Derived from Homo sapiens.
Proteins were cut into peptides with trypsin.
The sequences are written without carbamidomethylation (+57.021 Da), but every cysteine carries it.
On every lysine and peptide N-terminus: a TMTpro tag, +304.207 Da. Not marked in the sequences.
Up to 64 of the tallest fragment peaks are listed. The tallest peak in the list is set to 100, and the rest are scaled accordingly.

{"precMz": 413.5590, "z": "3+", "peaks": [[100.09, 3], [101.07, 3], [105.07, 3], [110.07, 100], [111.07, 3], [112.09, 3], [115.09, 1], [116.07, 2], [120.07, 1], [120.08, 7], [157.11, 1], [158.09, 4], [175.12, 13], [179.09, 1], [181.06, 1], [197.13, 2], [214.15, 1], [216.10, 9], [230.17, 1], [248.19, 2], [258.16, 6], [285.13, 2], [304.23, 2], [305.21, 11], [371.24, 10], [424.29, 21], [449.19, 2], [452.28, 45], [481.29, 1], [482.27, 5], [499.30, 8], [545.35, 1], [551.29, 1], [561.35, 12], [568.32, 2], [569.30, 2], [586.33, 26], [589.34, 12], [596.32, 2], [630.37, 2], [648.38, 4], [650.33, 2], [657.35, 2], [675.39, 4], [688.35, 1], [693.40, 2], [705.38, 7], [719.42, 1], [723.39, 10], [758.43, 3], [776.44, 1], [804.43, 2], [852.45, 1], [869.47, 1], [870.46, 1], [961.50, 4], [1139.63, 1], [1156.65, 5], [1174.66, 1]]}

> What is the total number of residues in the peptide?
Peptide length = 7 residues.

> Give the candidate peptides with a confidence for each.
FHSQLM(+15.99)R (0.95)

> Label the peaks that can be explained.
110.07 [immonium H] | 452.28 [b1] | 586.33 [y5-64] | 424.29 [a1] | 175.12 [y1] | 589.34 [b2] | 561.35 [a2] | 305.21 [cleaved tag] | 723.39 [y6-64] | 371.24 [y3-64] | 216.10 [int SQ] | 499.30 [y4-64] | 120.08 [immonium F] | 258.16 [y2-64] | 158.09 [y1-17] | 648.38 [a3] | 112.09 [immonium R-17] | 111.07 [immonium H iso1] | 101.07 [immonium Q] | 804.43 [b4] | 650.33 [y5] | 776.44 [a4] | 157.11 [y1-18]

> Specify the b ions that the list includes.
b1, b2 and b4.

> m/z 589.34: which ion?
m/z 589.34 is b2: the first 2 residues (FH), charge 1+.

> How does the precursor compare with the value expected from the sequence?
The computed m/z is 413.5593; the error is therefore -0.8 ppm.